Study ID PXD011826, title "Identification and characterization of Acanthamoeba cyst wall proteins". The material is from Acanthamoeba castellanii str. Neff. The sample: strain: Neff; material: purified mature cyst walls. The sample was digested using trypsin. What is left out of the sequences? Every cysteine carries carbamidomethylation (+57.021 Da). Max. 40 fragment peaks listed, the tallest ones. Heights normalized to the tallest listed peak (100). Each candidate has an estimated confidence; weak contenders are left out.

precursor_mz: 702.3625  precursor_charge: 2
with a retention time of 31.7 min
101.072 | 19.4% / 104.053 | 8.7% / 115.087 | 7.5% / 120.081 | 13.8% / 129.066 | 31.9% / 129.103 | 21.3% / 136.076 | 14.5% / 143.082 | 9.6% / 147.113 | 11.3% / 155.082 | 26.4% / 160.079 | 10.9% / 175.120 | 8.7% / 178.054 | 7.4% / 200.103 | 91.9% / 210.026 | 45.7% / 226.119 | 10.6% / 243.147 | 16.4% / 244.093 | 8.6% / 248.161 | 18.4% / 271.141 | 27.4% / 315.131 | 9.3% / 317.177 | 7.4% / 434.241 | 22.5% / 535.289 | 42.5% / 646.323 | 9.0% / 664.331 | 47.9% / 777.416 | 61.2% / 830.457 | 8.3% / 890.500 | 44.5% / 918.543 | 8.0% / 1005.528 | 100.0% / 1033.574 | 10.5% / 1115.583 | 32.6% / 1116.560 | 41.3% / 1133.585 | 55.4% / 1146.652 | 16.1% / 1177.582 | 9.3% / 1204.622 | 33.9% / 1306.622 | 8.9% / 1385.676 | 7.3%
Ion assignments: 147.11: y1 +K, 248.16: y2 +T, 434.24: y3 +W, 535.29: y4 +T, 664.33: y5 +E, 777.42: y6 +L, 890.50: y7 +L, 1005.53: y8 +D, 1133.59: y9 +Q, 1204.62: y10 +A, 129.07: b2 +GA, 200.10: b3 +A, 271.14: b4 +A, 129.10: y1-H2O, 646.32: y5-H2O, 1115.58: y9-H2O, 1116.56: y9-NH3, 101.07: a2, 243.15: a4, 115.09: internal AA-CO, 143.08: internal AA, 244.09: internal QD, 315.13: internal AQD
Peptide call: GAAAQDLLETWTK (99%)
PTMs: none
Precursor mass error: +0.9 ppm
Share of listed intensity explained: 77%
Source protein: Universal stress domain containing protein (ACA1_399900, L8GID1)
Protein's organism: Acanthamoeba castellanii
Neutral mass: 1402.710 Da
Order not fixed by the main ion series: G1-A2